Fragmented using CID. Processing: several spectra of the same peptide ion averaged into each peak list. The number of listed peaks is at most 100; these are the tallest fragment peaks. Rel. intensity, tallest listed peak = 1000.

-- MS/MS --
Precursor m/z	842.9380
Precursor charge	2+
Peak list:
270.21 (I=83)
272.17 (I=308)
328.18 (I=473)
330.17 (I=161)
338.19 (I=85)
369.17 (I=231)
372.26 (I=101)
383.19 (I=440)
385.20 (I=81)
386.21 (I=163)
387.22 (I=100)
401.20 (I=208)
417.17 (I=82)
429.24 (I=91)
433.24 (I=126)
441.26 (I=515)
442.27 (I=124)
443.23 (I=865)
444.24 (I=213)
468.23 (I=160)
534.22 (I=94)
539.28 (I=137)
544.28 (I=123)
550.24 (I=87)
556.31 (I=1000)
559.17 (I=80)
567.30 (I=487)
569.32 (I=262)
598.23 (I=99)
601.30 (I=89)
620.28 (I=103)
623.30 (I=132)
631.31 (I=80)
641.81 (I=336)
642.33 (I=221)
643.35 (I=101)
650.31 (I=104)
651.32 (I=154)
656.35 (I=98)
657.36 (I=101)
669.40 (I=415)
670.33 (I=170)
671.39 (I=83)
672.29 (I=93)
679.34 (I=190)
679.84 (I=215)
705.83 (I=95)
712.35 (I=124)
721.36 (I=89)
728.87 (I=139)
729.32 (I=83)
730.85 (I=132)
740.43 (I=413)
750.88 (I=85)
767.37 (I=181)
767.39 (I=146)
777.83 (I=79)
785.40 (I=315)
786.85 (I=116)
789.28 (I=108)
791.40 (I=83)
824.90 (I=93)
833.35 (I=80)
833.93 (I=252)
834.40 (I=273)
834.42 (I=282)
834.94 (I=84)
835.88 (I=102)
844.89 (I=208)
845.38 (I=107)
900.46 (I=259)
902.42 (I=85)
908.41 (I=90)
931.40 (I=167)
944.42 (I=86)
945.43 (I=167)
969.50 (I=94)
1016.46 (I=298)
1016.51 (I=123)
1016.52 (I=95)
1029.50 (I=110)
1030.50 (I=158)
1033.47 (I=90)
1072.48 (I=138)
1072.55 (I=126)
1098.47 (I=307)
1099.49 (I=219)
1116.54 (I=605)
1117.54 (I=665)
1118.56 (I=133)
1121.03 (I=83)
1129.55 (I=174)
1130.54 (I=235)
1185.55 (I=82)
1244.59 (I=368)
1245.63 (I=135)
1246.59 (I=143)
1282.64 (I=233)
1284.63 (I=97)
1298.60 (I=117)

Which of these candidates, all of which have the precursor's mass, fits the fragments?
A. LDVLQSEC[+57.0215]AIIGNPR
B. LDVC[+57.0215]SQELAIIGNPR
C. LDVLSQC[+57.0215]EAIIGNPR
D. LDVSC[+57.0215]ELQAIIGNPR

It's A: LDVLQSEC[+57.0215]AIIGNPR.

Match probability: 99%
Peaks accounted for: 272.17 -> y2, 386.21 -> y3, 443.23 -> y4, 556.31 -> y5, 669.40 -> y6, 740.43 -> y7, 900.46 -> y8, 1029.50 -> y9, 1116.54 -> y10, 1244.59 -> y11, 679.34 -> y12 2+, 728.87 -> y13 2+, 328.18 -> b3, 441.26 -> b4, 569.32 -> b5, 656.35 -> b6, 785.40 -> b7, 945.43 -> b8, 1016.46 -> b9, 1129.55 -> b10, 539.28 -> y5-NH3, 1099.49 -> y10-NH3, 670.33 -> y12-H2O 2+, 767.39 -> b7-H2O, 1282.64 -> b12-NH3, 833.93 -> prec-H2O 2+, 834.42 -> prec-NH3 2+, 444.24 -> y4 isotope, 679.84 -> y12 2+ isotope, 1117.54 -> y10 isotope, 1118.56 -> y10 2nd isotope, 1130.54 -> b10 isotope